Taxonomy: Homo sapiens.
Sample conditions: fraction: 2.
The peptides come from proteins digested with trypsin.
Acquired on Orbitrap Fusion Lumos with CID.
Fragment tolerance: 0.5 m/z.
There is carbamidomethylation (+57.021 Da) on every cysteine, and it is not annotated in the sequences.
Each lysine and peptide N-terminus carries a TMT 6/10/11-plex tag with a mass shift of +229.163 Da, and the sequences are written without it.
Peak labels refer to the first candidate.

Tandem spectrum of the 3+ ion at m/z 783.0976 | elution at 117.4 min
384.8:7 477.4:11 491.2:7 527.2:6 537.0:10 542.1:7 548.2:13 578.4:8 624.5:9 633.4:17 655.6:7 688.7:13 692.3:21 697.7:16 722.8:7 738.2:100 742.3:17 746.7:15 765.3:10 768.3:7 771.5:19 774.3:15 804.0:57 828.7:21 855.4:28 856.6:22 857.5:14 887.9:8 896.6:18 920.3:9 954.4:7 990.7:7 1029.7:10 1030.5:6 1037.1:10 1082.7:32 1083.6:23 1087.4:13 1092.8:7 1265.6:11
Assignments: y4 (491.2), y5 +G (548.2), y7 +GS (692.3), y8 +Y (855.4), y9 +V (954.4), y12 +PLT (1265.6), y12^2 (633.4), b4 (655.6), b5^2 +L (384.8), b6 +Q (896.6), b8 +GE (1082.7), b13^2 (828.7), b19^2 (1087.4), y12-18^2 (624.5), b12-18^2 (738.2), b11^2 or y13^2 (697.7), b8 13C (1083.6)
Candidates: {"ILQALQGEPLTVYGSGSQTR": "99%"}
Modifications: only the fixed ones; Molecular formula: C100[13C]4H172N27[15N]O33; Mass error: -1.6 ppm; Intensity explained: 54%; Backbone bonds with an ion: 10 of 19; Organism: Homo sapiens; Termini: one end was not made by the enzyme